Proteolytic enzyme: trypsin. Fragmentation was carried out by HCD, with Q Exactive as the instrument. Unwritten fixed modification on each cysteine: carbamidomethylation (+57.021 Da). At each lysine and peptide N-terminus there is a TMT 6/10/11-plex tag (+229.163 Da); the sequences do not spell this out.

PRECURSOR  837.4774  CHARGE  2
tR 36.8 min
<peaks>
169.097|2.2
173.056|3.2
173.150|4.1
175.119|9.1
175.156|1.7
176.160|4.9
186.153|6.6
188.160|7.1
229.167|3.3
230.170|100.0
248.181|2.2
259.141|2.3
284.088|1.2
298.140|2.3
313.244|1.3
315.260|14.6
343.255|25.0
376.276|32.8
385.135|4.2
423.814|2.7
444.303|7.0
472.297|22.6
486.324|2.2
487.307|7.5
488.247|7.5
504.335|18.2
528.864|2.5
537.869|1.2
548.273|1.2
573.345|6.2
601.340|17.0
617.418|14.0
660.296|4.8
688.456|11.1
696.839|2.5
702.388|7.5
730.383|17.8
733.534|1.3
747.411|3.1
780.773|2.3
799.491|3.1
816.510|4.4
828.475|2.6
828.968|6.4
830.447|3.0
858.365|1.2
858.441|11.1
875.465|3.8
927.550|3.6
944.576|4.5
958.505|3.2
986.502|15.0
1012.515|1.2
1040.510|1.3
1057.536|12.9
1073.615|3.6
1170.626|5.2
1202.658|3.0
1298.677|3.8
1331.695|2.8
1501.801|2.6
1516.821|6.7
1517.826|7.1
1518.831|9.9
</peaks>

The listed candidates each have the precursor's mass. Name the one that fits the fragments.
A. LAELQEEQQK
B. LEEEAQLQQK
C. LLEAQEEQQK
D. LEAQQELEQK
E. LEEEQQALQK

Answer: E

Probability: 99%
Matched peaks: y1 (376.276), y2 (504.335), y3 (617.418), y4 (688.456), y5 (816.510), y6 (944.576), y7 (1073.615), y8 (1202.658), y9 (1331.695), b1 (343.255), b2 (472.297), b3 (601.340), b4 (730.383), b5 (858.441), b6 (986.502), b7 (1057.536), b8 (1170.626), b9 (1298.677), y2-H2O (486.324), y2-NH3 (487.307), y5-NH3 (799.491), y6-NH3 (927.550), b7-NH3 (1040.510), a1 (315.260), a2 (444.303), a3 (573.345), a4 (702.388), a5 (830.447), a6 (958.505), parent-H2O 2+ (828.475), parent-NH3 2+ (828.968), tag ion (230.170)